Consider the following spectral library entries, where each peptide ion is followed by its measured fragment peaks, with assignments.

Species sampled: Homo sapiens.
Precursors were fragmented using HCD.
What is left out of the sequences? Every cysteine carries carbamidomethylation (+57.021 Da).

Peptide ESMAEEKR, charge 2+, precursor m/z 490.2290
126.055, 9
129.103, 11
143.082, 7
171.076, 15
175.090, 6 = MA-28 internal
175.119, 41 = y1
181.061, 5
189.087, 7 = a2
191.085, 8 = SM-28 internal
199.072, 19 = b2-18
201.087, 11 = AE internal
203.085, 5 = MA internal
217.082, 9 = b2
219.079, 5 = SM internal
236.103, 6
240.134, 4
272.148, 6 = y4-18^2
286.188, 3 = y2-17
303.214, 74 = y2
312.101, 28
316.672, 15 = y5^2
330.112, 51 = b3-18
373.154, 5
382.193, 15 = y6^2
401.149, 12 = b4-18
414.247, 5 = y3-18
415.236, 3
425.709, 9 = y7^2
432.257, 47 = y3
472.220, 8
481.224, 48 = precursor-18^2
530.194, 3 = b5-18
543.290, 11 = y4-18
544.282, 6
561.299, 65 = y4
614.327, 7 = y5-18
615.318, 5
632.336, 100 = y5
763.378, 35 = y6
850.412, 9 = y7
Posterior probability: 99%

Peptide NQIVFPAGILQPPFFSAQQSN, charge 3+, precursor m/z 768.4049
101.071, 19 = imm. Q
120.081, 13 = imm. F
132.077, 13
133.061, 48 = y1
203.066, 24 = y2-17
220.093, 62 = y2
226.082, 12 = b2-17
242.150, 39 = QI internal
243.109, 73 = b2
330.140, 20 = y3-18
339.203, 16 = LQP internal
342.180, 13 = PPF internal
348.152, 17 = y3
356.193, 60 = b3
381.214, 14
452.286, 13 = ILQP internal
455.261, 44 = b4
470.768, 12
489.248, 21 = PPFF internal
494.299, 12
524.235, 19
576.281, 15 = PPFFS internal
580.346, 36 = PAGILQ internal
581.356, 11
602.329, 29 = b5
647.319, 17 = PPFFSA internal
664.345, 12
727.413, 20
775.376, 46
810.415, 13 = b8-17
827.441, 59 = b8
880.497, 31
903.435, 40
940.526, 63 = b9
990.465, 21
993.584, 14
1094.632, 14
1105.498, 26 = y10-17
1122.521, 100 = y10
1181.669, 18 = b11
Posterior probability: 99%